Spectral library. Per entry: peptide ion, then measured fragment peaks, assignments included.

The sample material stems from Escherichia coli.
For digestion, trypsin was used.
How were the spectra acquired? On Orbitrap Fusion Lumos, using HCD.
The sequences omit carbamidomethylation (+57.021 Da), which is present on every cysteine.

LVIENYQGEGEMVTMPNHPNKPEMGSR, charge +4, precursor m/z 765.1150
178.285 = 135
178.290 = 80
185.165 = 279 = a2
187.072 = 69 = internal GE
213.160 = 307 = b2
242.187 = 62
326.245 = 73 = b3
455.288 = 72 = b4
532.587 = 57 = y14+++
565.610 = 89 = y15+++
569.331 = 57 = b5
609.625 = 84
671.312 = 59 = y18+++
682.333 = 602 = y12++
712.075 = 168 = y25++++
712.326 = 280 = y25++++ iso1
712.576 = 195 = y25++++ iso2
732.395 = 70 = b6
733.333 = 87 = y20+++
747.853 = 224 = y13++
760.860 = 79 = p-NH3++++
761.110 = 112 = p-NH3++++ iso1
776.019 = 115 = y21+++
798.377 = 1000 = y14++
830.374 = 93 = y22+++
847.911 = 491 = y15++
860.454 = 78 = b7
868.389 = 117 = y23+++
868.722 = 204 = y23+++ iso1
870.960 = 76
911.403 = 172 = y24+++
913.431 = 295 = y16++
949.097 = 439 = y25+++
1006.464 = 212 = y18++
1015.501 = 148 = y9
1046.517 = 81 = b9
1070.984 = 60 = y19++
1099.495 = 218 = y20++
1232.582 = 207 = b11
1363.631 = 94 = b12
ID confidence: 99%

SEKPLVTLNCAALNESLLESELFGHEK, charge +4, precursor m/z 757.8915
178.285 = 163
178.290 = 107
200.140 = 135 = internal LN-CO
228.135 = 141 = internal LN
275.082 = 93 = internal NC
378.220 = 97 = b7++
425.757 = 195 = b8-H2O++
434.762 = 104 = b8++
438.309 = 83 = internal KPLV
470.238 = 132 = y4
491.784 = 209 = b9++
571.799 = 316 = b10++
607.318 = 129 = b11++
617.307 = 91 = y5
642.837 = 110 = b12++
654.385 = 329 = b6
683.001 = 139 = y18+++
721.016 = 224 = y19+++
737.423 = 176 = b7-H2O
753.637 = 270 = p-NH3++++
753.886 = 506 = p-NH3++++ iso1
754.136 = 481 = p-NH3++++ iso2
755.433 = 403 = b7
792.393 = 124 = y21+++
816.403 = 501 = y14++
833.430 = 122
849.423 = 86
868.517 = 265 = b8
872.944 = 751 = y15++
908.463 = 1000 = y16++
943.982 = 879 = y17++
946.466 = 181 = y8
982.560 = 143 = b9
1023.997 = 487 = y18++
1072.507 = 105 = y19-NH3++
1075.509 = 226 = y9
1081.019 = 553 = y19++
1188.593 = 248 = y10
1301.679 = 97 = y11
1388.710 = 136 = y12
ID confidence: 99%

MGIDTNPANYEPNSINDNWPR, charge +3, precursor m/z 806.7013
175.119 = 228 = y1
178.288 = 265
201.599 = 93
212.103 = 96 = internal NP
272.172 = 308 = y2
440.263 = 121
460.289 = 772
539.239 = 126
554.306 = 127
561.253 = 75
572.296 = 136 = y4
575.248 = 163 = internal PANYE
598.283 = 117 = y10-NH3++
606.794 = 1000 = y10++
632.273 = 212 = b6
671.816 = 72
687.323 = 77 = y5
776.392 = 72
779.459 = 655
788.392 = 206
789.378 = 124
798.424 = 87
800.364 = 145 = b8
801.029 = 77 = p-NH3+++
801.366 = 688 = y6
853.455 = 133
893.915 = 162 = y15++
897.381 = 77 = b9-NH3
914.407 = 194 = b9
914.451 = 112 = y7
1001.483 = 164 = y8
1073.965 = 88
1077.470 = 149 = b10
1080.583 = 101
1115.526 = 120 = y9
1189.489 = 142 = b11-NH3
1195.556 = 120 = y10-NH3
1206.514 = 368 = b11
1212.579 = 852 = y10
1227.652 = 145
ID confidence: 99%